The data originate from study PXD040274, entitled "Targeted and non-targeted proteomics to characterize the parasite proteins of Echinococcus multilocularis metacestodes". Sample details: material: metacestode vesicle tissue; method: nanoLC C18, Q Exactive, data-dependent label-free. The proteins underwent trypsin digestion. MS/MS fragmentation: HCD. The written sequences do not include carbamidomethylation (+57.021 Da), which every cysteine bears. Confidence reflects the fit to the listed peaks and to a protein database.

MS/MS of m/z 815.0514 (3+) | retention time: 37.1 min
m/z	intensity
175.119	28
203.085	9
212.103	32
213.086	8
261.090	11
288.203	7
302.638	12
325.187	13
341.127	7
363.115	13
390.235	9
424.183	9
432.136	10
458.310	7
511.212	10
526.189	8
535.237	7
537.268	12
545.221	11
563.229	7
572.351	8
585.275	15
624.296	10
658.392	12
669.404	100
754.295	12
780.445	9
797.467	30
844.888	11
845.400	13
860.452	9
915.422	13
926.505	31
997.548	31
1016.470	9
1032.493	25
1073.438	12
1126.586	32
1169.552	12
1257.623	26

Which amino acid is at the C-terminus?
Arginine, i.e. R.

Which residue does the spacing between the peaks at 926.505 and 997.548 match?
The observed gap, 71.043, agrees with the residue mass of alanine (A), 71.037.

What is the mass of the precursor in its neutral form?
2442.132 Da = 3 × (m/z − 1.00728).

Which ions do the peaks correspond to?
{"y1": 175.119, "b2": 203.085, "internal PN": 212.103, "internal PD": 213.086, "internal ME": 261.090, "y2": 288.203, "internal PNI": 325.187, "b3": 363.115, "internal PDPN": 424.183, "b4-H2O": 432.136, "y4": 458.310, "a5": 535.237, "internal PDPNI": 537.268, "b5-H2O": 545.221, "b5": 563.229, "y5": 572.351, "y6": 669.404, "y7": 797.467, "y8": 926.505, "y9": 997.548, "b10": 1073.438, "y10": 1126.586, "y11": 1257.623}

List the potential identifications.
MACSISPDPNIMEAEQPNGLIR
Confidence: 99%

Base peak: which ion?
You are looking at y6 at m/z 669.404, which corresponds to the last 6 residues (PNGLIR), charge 1+.